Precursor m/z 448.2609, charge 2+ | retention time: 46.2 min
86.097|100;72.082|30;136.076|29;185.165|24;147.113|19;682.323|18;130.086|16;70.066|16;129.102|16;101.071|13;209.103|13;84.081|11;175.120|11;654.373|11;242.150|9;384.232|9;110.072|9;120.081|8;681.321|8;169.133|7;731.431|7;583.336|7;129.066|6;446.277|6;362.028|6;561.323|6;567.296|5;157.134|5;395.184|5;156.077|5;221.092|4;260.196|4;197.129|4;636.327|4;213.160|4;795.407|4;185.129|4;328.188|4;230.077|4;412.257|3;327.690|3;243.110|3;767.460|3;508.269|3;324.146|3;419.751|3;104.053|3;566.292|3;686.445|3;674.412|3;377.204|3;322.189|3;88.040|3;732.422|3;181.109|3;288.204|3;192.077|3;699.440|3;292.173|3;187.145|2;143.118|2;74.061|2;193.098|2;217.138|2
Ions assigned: 84.081 [immonium K-NH3], 86.097 [immonium L/I], 101.071 [a2], 110.072 [immonium H], 129.066 [b2], 129.102 [y1-H2O], 130.086 [y1-NH3], 147.113 [y1], 157.134 [AL-CO internal], 181.109 [AH-CO internal], 185.129 [AL internal], 209.103 [AH internal], 242.150 [b3], 260.196 [y2], 292.173 [y4^2+], 322.189 [LAH internal], 324.146 [HW internal], 327.690 [y5^2+], 384.232 [y6^2+], 395.184 [AHW internal], 419.751 [y7^2+], 446.277 [y3], 508.269 [LAHW internal], 583.336 [y4], 636.327 [b6], 654.373 [y5], 767.460 [y6]
Peptide candidates:
1. GALAHWIK, 99%
Formula: C43H66N12O9; Calculated mass: 894.5076 Da; Protein match: Uptake hydrogenase large subunit (EHO51_17480, A0A3G8MAN2); Neutral mass: 894.507 Da; Order taken from the database: none
Likely also present: YGIALTEK, 2+, precursor 447.75. Ions: 221.092 [b2], 377.204 [y3], 561.323 [y5], 674.412 [y6], 731.431 [y7]

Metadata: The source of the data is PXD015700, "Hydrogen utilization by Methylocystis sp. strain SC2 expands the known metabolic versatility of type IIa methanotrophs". Taxon: Methylocystis hydrogenophila. Conditions of this sample: strain: SC2; material: cells. Protein digestion was performed with trypsin. Spectra from Q Exactive.